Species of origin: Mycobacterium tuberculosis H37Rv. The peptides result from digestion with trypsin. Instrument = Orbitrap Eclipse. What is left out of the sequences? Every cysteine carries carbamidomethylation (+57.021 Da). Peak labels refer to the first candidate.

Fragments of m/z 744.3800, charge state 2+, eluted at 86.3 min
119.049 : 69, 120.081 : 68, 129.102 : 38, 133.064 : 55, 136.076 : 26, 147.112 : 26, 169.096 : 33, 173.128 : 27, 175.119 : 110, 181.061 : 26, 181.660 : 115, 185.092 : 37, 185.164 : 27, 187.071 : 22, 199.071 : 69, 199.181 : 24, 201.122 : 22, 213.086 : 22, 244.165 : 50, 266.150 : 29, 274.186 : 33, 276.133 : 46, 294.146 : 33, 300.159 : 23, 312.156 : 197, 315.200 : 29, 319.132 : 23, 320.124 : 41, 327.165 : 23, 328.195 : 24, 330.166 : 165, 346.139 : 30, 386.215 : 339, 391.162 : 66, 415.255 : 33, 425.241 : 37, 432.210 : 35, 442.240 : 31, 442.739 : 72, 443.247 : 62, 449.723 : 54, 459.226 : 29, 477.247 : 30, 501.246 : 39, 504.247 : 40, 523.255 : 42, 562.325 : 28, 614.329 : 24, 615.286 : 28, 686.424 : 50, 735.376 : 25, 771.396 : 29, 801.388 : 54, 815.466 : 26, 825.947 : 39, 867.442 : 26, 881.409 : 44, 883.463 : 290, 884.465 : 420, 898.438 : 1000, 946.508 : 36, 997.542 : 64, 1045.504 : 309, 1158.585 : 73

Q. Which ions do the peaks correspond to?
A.
120.081,imm. F
173.128,int. SL-CO
175.119,y(1)+
185.092,int. PS
199.071,b(2)-H2O+
201.122,int. SL
213.086,int. DP
312.156,b(3)-H2O+
330.166,b(3)+
386.215,y(3)+
415.255,a(4)+
425.241,b(4)-H2O+
443.247,b(4)+
449.723,y(8)++
501.246,y(4)+
523.255,y(9)++
615.286,y(5)+
735.376,p-H2O++
801.388,y(7)+
881.409,y(8)-NH3+
898.438,y(8)+
1045.504,y(9)+
1158.585,y(10)+

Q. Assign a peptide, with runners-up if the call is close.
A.
1. ESLLFPSVNDPNR [99%]